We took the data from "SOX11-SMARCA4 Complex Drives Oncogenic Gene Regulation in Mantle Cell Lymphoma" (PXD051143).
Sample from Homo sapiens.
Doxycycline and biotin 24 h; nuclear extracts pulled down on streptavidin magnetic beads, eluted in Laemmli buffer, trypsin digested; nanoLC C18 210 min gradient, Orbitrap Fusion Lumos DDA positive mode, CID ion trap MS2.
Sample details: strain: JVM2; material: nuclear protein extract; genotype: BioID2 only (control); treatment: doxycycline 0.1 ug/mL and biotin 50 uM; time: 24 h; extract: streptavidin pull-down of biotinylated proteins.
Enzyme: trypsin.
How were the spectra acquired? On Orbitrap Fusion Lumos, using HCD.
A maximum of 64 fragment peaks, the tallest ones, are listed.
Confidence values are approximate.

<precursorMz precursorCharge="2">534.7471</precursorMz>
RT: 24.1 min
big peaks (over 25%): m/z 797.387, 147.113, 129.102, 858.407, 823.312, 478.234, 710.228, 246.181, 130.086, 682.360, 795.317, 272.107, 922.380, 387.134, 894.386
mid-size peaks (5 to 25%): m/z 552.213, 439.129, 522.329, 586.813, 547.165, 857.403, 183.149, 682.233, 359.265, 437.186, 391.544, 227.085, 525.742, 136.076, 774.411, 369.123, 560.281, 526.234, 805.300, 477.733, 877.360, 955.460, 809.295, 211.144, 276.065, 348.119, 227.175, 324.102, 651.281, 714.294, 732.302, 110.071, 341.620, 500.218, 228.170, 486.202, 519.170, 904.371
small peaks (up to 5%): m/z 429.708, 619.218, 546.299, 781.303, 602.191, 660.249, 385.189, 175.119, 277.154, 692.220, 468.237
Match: C[Pyro-carbamidomethyl]KDC[Carbamidomethyl]YLVK
Confidence: 0.75
Precursor neutral mass: 1067.480 Da
Fragment matches: 129.102 y1-H2O | 130.086 y1-NH3 | 136.076 immonium Y | 147.113 y1 | 228.170 y2-H2O | 246.181 y2 | 272.107 b2 | 276.065 int DC[Carbamidomethyl] | 277.154 int YL | 324.102 int C[Carbamidomethyl]Y | 359.265 y3 | 369.123 b3-H2O | 387.134 b3 | 437.186 int C[Carbamidomethyl]YL | 439.129 int DC[Carbamidomethyl]Y | 519.170 a4 | 522.329 y4 | 525.742 precursor-H2O++ | 526.234 precursor-NH3++ | 547.165 b4 | 552.213 int DC[Carbamidomethyl]YL | 682.233 a5 | 682.360 y5 | 692.220 b5-H2O | 710.228 b5 | 795.317 a6 | 797.387 y6 | 805.300 b6-H2O | 823.312 b6 | 894.386 a7 | 904.371 b7-H2O | 922.380 b7